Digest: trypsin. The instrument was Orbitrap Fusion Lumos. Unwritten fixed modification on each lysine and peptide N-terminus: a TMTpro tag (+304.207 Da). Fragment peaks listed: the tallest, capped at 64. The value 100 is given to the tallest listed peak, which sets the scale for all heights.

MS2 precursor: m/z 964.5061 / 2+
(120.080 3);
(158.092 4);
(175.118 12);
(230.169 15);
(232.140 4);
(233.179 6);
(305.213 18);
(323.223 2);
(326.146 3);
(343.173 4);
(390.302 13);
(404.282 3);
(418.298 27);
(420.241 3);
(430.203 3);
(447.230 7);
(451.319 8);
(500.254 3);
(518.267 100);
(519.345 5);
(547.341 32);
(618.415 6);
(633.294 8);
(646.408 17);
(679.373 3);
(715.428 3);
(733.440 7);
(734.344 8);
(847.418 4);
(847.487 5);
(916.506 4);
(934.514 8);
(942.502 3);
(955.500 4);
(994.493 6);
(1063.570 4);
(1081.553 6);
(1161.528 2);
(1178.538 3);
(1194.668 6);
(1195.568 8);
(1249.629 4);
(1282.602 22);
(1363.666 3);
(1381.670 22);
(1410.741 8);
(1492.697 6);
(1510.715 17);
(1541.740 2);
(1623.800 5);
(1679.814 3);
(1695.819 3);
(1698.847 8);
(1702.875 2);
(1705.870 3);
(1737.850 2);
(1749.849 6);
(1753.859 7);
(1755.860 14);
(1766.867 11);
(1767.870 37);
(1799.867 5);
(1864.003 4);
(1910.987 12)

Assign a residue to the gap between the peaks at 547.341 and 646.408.
The separation is 99.067, consistent with valine (V) at residue mass 99.068.

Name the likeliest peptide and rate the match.
LEVSNSFLTDASQGR
Estimated probability: 0.99

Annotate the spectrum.
immonium F 120.08
y1-NH3 158.09
y1 175.12
y2 232.14
whole tag 305.21
y3-NH3 343.17
a1 390.30
b1 418.30
y4-NH3 430.20
y4 447.23
y5-H2O 500.25
y5 518.27
a2 519.35
b2 547.34
a3 618.42
y6 633.29
b3 646.41
b4-H2O 715.43
b4 733.44
y7 734.34
y8 847.42
b5 847.49
b6-H2O 916.51
b6 934.51
prec-H2O++ 955.50
y9 994.49
b7-H2O 1063.57
y11-NH3 1178.54
b8 1194.67
y11 1195.57
y12 1282.60
y13-H2O 1363.67
y13 1381.67
b10 1410.74
y14-H2O 1492.70
y14 1510.72

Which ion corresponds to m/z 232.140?
Identity of m/z 232.140: y2 - the last 2 residues (GR), charge 1+.

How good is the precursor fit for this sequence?
Theoretical m/z 964.5059; mass error +0.3 ppm.